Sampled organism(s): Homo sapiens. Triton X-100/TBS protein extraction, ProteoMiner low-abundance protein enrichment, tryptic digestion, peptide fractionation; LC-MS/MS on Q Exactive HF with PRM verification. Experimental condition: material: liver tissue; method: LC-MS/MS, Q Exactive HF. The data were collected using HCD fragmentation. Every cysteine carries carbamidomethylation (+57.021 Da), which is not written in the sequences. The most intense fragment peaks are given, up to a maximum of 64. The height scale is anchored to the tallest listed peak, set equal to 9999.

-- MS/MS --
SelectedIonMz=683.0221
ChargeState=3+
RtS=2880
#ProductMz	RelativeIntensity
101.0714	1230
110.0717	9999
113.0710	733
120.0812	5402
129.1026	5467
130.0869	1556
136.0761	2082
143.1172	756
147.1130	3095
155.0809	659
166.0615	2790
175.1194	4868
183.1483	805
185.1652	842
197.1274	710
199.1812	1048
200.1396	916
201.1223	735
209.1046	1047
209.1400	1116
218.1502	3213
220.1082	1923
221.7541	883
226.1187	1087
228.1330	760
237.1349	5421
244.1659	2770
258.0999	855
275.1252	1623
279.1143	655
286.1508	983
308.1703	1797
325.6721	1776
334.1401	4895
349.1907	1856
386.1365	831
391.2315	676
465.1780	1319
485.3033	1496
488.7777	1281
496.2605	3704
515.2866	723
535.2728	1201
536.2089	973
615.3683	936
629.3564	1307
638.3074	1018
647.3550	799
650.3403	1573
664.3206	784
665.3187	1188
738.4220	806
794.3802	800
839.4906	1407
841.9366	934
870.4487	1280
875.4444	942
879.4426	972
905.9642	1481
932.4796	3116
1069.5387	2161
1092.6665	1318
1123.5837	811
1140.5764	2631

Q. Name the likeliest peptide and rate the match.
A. VHAGPFANIAHGNSSIIADR
Estimated confidence: 99%

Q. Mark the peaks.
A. 110.0717: imm. H, 120.0812: imm. F, 175.1194: y1, 209.1400: a2, 226.1187: internal AGP, 237.1349: b2, 308.1703: b3, 535.2728: y10(2+), 841.9366: y16(2+), 870.4487: y17(2+), 905.9642: y18(2+), 932.4796: y9, 1069.5387: y10, 1140.5764: y11